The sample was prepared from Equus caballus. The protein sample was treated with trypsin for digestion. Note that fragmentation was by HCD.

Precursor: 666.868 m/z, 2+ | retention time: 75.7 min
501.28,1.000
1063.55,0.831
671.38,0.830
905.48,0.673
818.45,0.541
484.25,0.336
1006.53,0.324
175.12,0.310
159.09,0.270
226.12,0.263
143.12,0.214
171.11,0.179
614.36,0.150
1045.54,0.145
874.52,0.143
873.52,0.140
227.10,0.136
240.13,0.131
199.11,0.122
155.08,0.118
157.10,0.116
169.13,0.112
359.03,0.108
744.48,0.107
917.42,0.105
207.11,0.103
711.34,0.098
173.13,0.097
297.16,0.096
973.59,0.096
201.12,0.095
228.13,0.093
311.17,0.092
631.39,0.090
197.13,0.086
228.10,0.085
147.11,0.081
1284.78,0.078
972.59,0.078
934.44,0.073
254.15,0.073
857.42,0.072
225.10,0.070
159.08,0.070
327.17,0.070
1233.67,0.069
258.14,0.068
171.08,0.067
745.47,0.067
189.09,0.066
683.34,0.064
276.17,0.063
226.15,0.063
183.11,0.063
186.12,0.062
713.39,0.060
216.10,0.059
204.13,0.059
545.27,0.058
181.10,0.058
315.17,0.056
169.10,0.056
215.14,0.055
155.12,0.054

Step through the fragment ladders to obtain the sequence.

The precursor at m/z 666.868 with charge 2+ has a neutral mass of 1331.721 Da.

y ladder as read from the C-terminus, with water plus a proton (19.018) as the base:
y1 175.12: +156.10 = R
y2 276.17: +101.05 = T
y4 501.28: +225.11 = a gap that may be P + Q (this step gives no order)
y5 614.36: +113.08 = L/I
y6 671.38: +57.02 = G
y7 818.45: +147.07 = F
y8 905.48: +87.03 = S
y9 1006.53: +101.05 = T
y10 1063.55: +57.02 = G
y12 1233.67: +170.12 = a gap that may be A + V, or G + L/I (this step gives no order)
Mass difference, last y ion to MH+: 99.06 = V

So far the sequence reads V[gap 170.12]GTSFGL[gap 225.11]TR, with masses in place of the unread parts. Read L as L or I.

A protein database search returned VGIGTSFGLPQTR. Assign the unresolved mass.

170.12 = GI (calculated 170.106)
225.11 = PQ (calculated 225.111)
Whole peptide: calculated 1331.720 Da, measured 1331.721.

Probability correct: 0.99
Fragment ions: 501.28 (y4); 1063.55 (y10); 671.38 (y6); 905.48 (y8); 818.45 (y7); 484.25 (y4-NH3); 1006.53 (y9); 175.12 (y1); 226.12 (internal PQ); 143.12 (internal GI-CO); 171.11 (internal GI); 614.36 (y5); 1045.54 (y10-H2O); 157.10 (b2); 228.13 (internal GIG); 159.08 (internal GT); 327.17 (internal PQT); 1233.67 (y12); 171.08 (internal TS-H2O); 189.09 (internal TS); 276.17 (y2)